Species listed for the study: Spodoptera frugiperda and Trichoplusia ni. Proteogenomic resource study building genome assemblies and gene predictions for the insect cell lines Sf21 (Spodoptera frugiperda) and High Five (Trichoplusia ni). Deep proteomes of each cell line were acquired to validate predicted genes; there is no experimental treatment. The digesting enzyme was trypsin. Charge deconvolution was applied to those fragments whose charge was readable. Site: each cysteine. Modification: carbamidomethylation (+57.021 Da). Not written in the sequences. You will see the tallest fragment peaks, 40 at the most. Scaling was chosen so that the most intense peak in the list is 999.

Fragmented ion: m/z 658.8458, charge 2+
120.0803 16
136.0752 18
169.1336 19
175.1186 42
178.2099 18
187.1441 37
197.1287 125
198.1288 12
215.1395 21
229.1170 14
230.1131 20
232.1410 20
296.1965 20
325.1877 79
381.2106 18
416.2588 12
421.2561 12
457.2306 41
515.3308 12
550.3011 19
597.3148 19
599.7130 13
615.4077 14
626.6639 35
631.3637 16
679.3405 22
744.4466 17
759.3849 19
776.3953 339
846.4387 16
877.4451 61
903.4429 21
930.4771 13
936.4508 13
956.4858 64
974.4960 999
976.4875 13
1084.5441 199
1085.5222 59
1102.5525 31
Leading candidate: LTQPTPEEFVR
Confidence in the match: near certain
PTMs: none | Monoisotopic mass: 1315.6772 Da | Error: -0.1 ppm | Cleavages seen: 8 of 10 | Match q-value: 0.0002 | From protein: Methylcrotonoyl-CoA carboxylase subunit alpha, mitochondrial (LOC113492707, A0A7E5VCU2) | Position in protein: 394-404 | Species: Trichoplusia ni | Precursor neutral mass: 1315.677 Da | Residues whose order the peaks leave open: L1-T2, F9-V10
Matched peaks: 175.1186 = y1+; 421.2561 = y3+; 550.3011 = y4+; 679.3405 = y5+; 776.3953 = y6+; 877.4451 = y7+; 974.4960 = y8+; 1102.5525 = y9+; 215.1395 = b2+; 956.4858 = y8-H2O+; 1084.5441 = y9-H2O+; 1085.5222 = y9-NH3+; 197.1287 = b2-H2O+; 325.1877 = b3-H2O+; 187.1441 = a2+; 230.1131 = internal TQ; 120.0803 = imm(F)